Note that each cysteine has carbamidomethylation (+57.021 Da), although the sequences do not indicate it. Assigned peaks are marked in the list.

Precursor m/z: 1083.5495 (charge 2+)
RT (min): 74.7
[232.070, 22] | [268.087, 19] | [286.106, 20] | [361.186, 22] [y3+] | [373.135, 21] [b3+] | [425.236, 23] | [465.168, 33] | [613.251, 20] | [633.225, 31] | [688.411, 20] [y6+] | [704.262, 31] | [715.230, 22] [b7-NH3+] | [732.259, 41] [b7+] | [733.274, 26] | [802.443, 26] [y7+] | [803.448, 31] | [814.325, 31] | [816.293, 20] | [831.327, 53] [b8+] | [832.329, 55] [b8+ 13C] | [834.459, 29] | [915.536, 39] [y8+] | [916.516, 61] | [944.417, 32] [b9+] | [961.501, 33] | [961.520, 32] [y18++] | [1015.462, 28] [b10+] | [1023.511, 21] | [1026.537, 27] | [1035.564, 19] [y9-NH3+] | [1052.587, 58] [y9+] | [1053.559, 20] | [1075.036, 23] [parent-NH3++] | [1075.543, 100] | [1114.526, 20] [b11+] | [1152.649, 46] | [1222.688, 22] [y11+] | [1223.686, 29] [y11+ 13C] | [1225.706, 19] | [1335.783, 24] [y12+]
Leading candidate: DEQGACAVLAVHLNTLLGER [0.99]
Modified residues: only the fixed ones | Protein: Macrophage-capping protein (CAPG, P40121) | Observed mass: 2165.084 Da | Residues the ladder does not order: D1-E2, G4-A7, T15-L17, G18-R20

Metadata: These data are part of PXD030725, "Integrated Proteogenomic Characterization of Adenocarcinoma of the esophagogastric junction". Sample from Homo sapiens. Recorded for this sample: material: esophagogastric junction tissue. Enzyme used for proteolysis: trypsin. Measured on autoflex.